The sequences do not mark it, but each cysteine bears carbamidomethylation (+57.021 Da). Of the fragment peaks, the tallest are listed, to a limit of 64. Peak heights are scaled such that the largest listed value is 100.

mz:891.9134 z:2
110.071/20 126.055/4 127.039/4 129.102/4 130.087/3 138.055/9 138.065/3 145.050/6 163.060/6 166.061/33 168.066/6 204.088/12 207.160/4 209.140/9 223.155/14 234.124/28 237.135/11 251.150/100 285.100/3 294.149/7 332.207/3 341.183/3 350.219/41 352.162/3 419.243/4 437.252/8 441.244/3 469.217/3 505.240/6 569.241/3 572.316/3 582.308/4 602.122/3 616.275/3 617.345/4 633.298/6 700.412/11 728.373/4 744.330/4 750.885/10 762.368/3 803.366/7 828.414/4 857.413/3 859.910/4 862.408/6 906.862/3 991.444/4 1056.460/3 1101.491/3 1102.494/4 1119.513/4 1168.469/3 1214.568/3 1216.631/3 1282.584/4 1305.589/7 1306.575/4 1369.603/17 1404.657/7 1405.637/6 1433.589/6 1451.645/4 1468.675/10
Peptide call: IHVSYQETQQM(ox)QM(ox)K
Chance of being right: 0.99
Molecular formula: C74H119N21O26S2 | Bond coverage: 7 of 13
Marked peaks:
294.149 → y2
569.241 → y4
1433.589 → y11
251.150 → b2
350.219 → b3
437.252 → b4
728.373 → b6
857.413 → b7
1214.568 → b10
129.102 → y1-H2O
130.087 → y1-NH3
633.298 → y5-CH4SO
862.408 → y7-CH4SO
1119.513 → y9-CH4SO
1369.603 → y11-CH4SO
1468.675 → y12-CH4SO
332.207 → b3-H2O
419.243 → b4-H2O
582.308 → b5-H2O
223.155 → a2
859.910 → precursor-CH4SO 2+
209.140 → int. HV-CO
237.135 → int. HV
110.071 → immonium H

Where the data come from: The sample material stems from Homo sapiens. Recorded for this sample: strain: VCaP; material: prostate cancer cell line. The protease used was trypsin. Acquired on Q Exactive Plus with HCD.